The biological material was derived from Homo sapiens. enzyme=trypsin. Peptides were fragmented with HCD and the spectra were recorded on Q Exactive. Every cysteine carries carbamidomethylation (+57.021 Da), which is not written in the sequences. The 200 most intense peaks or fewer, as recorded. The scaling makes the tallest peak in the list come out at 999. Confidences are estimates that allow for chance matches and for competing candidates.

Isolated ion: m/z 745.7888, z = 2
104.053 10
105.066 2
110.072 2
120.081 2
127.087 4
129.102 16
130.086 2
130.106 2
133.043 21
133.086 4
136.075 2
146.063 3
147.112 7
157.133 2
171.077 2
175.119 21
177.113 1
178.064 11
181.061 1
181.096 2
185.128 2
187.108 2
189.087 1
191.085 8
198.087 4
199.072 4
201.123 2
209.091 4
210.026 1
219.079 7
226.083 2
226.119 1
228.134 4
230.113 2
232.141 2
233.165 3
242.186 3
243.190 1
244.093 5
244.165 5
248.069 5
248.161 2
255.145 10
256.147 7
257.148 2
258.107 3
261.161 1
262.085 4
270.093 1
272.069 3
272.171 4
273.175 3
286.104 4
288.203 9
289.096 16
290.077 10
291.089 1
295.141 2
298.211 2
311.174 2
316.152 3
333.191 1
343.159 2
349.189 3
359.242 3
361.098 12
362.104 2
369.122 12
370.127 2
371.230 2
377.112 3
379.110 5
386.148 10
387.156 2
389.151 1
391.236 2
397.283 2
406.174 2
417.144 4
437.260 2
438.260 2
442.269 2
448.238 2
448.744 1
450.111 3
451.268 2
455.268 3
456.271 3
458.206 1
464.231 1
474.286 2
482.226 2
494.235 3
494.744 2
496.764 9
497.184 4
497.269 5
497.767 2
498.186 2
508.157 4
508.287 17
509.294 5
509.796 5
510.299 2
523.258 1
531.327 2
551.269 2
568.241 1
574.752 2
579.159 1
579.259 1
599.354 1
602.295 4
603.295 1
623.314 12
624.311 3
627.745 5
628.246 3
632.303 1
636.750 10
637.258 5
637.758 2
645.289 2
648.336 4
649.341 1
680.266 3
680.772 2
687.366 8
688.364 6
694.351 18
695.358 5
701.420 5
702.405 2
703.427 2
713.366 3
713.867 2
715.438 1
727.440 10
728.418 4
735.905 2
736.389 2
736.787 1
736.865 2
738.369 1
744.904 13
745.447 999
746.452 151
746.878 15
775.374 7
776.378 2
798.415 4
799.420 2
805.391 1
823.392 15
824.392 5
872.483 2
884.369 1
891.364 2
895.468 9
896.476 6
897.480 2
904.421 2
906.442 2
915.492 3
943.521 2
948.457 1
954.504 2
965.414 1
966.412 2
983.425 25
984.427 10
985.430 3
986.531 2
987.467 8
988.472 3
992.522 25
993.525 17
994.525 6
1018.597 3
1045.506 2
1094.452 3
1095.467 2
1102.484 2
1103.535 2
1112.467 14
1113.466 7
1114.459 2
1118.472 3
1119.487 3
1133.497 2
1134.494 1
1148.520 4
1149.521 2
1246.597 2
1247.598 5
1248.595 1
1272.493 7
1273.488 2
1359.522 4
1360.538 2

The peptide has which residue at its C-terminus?
Arginine, symbol R.

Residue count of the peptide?
Peptide length = 12 residues.

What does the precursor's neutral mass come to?
1489.563 Da [(m/z − 1.00728) × 2].

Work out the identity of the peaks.
- 175.12: y1 +R
- 288.20: y2 +I
- 451.27: y3 +Y
- 508.29: y4 +G
- 623.31: y5 +D
- 694.35: y6 +A
- 823.39: y7 +E
- 983.43: y8 +C
- 1112.47: y9 +E
- 1272.49: y10 +C
- 636.75: y10++
- 1359.52: y11 +S
- 680.27: y11++
- 219.08: b2 +MS
- 379.11: b3 +C
- 508.16: b4 +E
- 965.41: y8-H2O
- 1094.45: y9-H2O
- 627.75: y10-H2O++
- 361.10: b3-H2O
- 191.09: a2
- 736.79: parent-H2O++
- 244.09: internal-ADG
- 377.11: internal-SCE
- 450.11: internal-CEC
- 104.05: immonium M
- 133.04: immonium C(cam)
- 136.08: immonium Y
- 362.10: b3-H2O iso1
- 509.29: y4 iso1
- 510.30: y4 iso2
- 628.25: y10-H2O++ iso1
- 680.77: y11++ iso1
- 695.36: y6 iso1
- 824.39: y7 iso1
- 966.41: y8-H2O iso1
- 984.43: y8 iso1
- 985.43: y8 iso2
- 1113.47: y9 iso1
- 1273.49: y10 iso1

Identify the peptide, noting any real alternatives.
MSCECEADGYIR
Assignment confidence: 99%

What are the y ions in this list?
y1, y2, y3, y4, y5, y6, y7, y8, y9, y10 and y11.